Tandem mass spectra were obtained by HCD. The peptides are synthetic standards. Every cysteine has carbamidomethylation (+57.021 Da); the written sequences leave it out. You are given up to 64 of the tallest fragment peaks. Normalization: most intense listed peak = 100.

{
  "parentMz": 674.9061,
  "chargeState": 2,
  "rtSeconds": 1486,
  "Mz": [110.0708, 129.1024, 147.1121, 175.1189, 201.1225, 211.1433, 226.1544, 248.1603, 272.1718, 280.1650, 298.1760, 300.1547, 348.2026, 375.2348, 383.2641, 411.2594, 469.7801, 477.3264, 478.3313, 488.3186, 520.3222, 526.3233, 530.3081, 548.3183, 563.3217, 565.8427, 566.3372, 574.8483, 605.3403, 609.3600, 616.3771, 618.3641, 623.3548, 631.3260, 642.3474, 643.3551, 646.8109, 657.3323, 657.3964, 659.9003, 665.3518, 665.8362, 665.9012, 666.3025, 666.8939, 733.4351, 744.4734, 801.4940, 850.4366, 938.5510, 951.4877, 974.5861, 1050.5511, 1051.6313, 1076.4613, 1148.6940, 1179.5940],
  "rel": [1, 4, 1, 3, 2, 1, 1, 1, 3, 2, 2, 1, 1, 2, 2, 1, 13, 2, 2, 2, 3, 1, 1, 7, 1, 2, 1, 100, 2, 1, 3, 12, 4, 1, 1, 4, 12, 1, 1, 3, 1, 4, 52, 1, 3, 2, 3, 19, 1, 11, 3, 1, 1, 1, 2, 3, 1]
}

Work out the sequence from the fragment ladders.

The 2+ precursor ion, m/z 674.9061, has neutral mass 1347.798 Da.

Here is the y series, read from the C-terminus and starting from water plus a proton (19.018):
y1 175.1189: +156.1011 = R
y3 375.2348: +200.1159 = a gap that fits L/I + S, or T + V (order open)
y4 488.3186: +113.0838 = L/I
y5 616.3771: +128.0585 = Q
y6 744.4734: +128.0963 = K
y7 801.4940: +57.0206 = G
y8 938.5510: +137.0570 = H
y9 1051.6313: +113.0803 = L/I
y10 1148.6940: +97.0627 = P
Delta mass, final y ion to intact peptide (MH+): 200.11 = a gap that fits L/I + S, or T + V (order open)

b series, N-terminal end first, starting from the mass of a proton (1.007):
b2 201.1225: +200.1152 = a gap that fits L/I + S, or T + V (order open)
b3 298.1760: +97.0535 = P
b4 411.2594: +113.0834 = L/I
b5 548.3183: +137.0589 = H
b6 605.3403: +57.0220 = G
b7 733.4351: +128.0948 = K
b9 974.5861: +241.1510 = a gap that fits L/I + Q (order open)
The whole peptide (MH+ - H2O) lies 356.21 above the last b ion, matching unidentified residues

What the steps support is (200.1152 Da)PLHGKQL(200.1159 Da)R; they leave the rest open. L is written for L/I.

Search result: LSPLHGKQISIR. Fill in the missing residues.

LS accounts for the 200.1152 gap (calc. 200.116).
SI accounts for the 200.1159 gap (calc. 200.116).
Peptide mass: 1347.799 Da (calculated).

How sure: firm, 99%
What each peak is: 175.1189 y1+ +R, 375.2348 y3+ +SI, 488.3186 y4+ +I, 616.3771 y5+ +Q, 744.4734 y6+ +K, 801.4940 y7+ +G, 938.5510 y8+ +H, 469.7801 y8++, 1051.6313 y9+ +L, 526.3233 y9++, 1148.6940 y10+ +P, 574.8483 y10++, 618.3641 y11++ +S, 201.1225 b2+ +LS, 298.1760 b3+ +P, 411.2594 b4+ +L, 548.3183 b5+ +H, 605.3403 b6+ +G, 733.4351 b7+ +K, 974.5861 b9+ +QI, 565.8427 y10-H2O++, 566.3372 y10-NH3++, 609.3600 y11-H2O++, 280.1650 b3-H2O+, 530.3081 b5-H2O+, 383.2641 a4+, 520.3222 a5+, 665.9012 parent-H2O++, 211.1433 int PL, 348.2026 int PLH, 110.0708 imm H